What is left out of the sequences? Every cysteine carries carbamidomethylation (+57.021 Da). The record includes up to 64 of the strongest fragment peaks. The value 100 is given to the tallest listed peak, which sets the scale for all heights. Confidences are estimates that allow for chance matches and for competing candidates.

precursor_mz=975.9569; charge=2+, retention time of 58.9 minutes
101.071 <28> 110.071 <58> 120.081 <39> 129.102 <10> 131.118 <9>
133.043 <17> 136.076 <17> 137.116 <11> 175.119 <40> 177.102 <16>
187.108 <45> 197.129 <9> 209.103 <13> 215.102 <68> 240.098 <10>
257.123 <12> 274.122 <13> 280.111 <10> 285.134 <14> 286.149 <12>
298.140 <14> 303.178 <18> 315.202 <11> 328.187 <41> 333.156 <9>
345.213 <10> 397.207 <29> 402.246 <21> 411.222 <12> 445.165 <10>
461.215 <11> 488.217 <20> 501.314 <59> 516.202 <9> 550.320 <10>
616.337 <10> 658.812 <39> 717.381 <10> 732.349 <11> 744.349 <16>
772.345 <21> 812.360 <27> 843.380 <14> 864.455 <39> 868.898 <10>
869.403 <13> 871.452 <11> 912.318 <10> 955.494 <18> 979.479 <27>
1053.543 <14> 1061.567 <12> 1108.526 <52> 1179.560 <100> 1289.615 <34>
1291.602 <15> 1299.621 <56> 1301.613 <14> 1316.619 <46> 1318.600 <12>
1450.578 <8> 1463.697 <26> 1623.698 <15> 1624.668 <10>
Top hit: DVICFHAEDFTDVVQR 99%
Mods: only the fixed ones
Calculated monoisotopic mass: 1949.8942 Da
Precursor mass error: +2.6 ppm
Cleavages seen: 14 of 15
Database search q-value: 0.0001
Protein's organism: Homo sapiens
Peak assignments: 101.071 [immonium Q] | 110.071 [immonium H] | 120.081 [immonium F] | 133.043 [immonium C(cam)] | 175.119 [y1] | 187.108 [a2] | 209.103 [internal HA] | 215.102 [b2] | 274.122 [internal IC] | 285.134 [internal FH] | 286.149 [y2-NH3] | 303.178 [y2] | 328.187 [b3] | 402.246 [y3] | 445.165 [internal CFH] | 488.217 [b4] | 501.314 [y4] | 516.202 [internal CFHA] | 616.337 [y5] | 658.812 [y11^2] | 717.381 [y6] | 732.349 [y12^2] | 744.349 [a6] | 772.345 [b6] | 812.360 [y13^2] | 843.380 [b7] | 864.455 [y7] | 868.898 [y14^2] | 869.403 [y14^2 isotope] | 979.479 [y8] | 1108.526 [y9] | 1179.560 [y10] | 1316.619 [y11] | 1450.578 [b12] | 1463.697 [y12] | 1623.698 [y13]

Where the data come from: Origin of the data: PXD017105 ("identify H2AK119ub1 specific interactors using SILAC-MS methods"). Sample: Homo sapiens. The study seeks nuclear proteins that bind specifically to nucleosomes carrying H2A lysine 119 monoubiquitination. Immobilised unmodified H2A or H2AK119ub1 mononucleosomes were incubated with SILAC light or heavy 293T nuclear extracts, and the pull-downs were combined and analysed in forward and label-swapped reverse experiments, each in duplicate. The sample: strain: HEK293T; material: nuclear extract pull-down; extract: mononucleosome pull-down, in-gel digest; bait: H2AK119ub1 mononucleosome and unmodified H2A mononucleosome mixed. The proteins were cleaved with trypsin. MS2 spectra: HCD, acquired on Q Exactive.